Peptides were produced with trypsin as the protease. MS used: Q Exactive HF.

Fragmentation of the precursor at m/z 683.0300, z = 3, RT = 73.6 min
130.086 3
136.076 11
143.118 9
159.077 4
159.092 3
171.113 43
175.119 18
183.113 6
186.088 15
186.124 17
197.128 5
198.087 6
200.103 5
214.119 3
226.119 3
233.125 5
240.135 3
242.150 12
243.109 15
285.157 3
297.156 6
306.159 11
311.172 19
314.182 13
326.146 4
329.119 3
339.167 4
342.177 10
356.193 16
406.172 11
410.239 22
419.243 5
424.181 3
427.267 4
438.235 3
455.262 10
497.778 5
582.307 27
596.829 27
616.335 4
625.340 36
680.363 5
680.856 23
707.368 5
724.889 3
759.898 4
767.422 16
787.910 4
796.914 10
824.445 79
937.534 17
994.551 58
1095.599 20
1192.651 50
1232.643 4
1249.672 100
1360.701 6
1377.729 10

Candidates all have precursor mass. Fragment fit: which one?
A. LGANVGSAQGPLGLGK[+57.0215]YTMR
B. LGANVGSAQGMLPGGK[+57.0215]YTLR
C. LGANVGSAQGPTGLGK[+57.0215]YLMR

Answer: C, LGANVGSAQGPTGLGK[+57.0215]YLMR. b and y ions matched in the spectrum: 14 for A, 12 for B and 21 for C.

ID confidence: fairly high
Fragment matches: 175.119 -> y1, 306.159 -> y2, 419.243 -> y3, 582.307 -> y4, 767.422 -> y5, 824.445 -> y6, 937.534 -> y7, 994.551 -> y8, 497.778 -> y8 2+, 1095.599 -> y9, 1192.651 -> y10, 596.829 -> y10 2+, 1249.672 -> y11, 625.340 -> y11 2+, 1377.729 -> y12, 724.889 -> y13 2+, 796.914 -> y15 2+, 171.113 -> b2, 242.150 -> b3, 356.193 -> b4, 455.262 -> b5, 1232.643 -> y11-NH3, 616.335 -> y11-H2O 2+, 1360.701 -> y12-NH3, 680.363 -> y12-H2O 2+, 680.856 -> y12-NH3 2+, 787.910 -> y15-H2O 2+, 339.167 -> b4-NH3, 438.235 -> b5-NH3, 143.118 -> a2, 427.267 -> a5, 159.077 -> SA internal, 186.088 -> AN internal, 186.124 -> NV-CO internal, 200.103 -> AQ internal, 214.119 -> NV internal, 243.109 -> GAN internal, 285.157 -> ANV internal, 342.177 -> GANV internal, 136.076 -> imm Y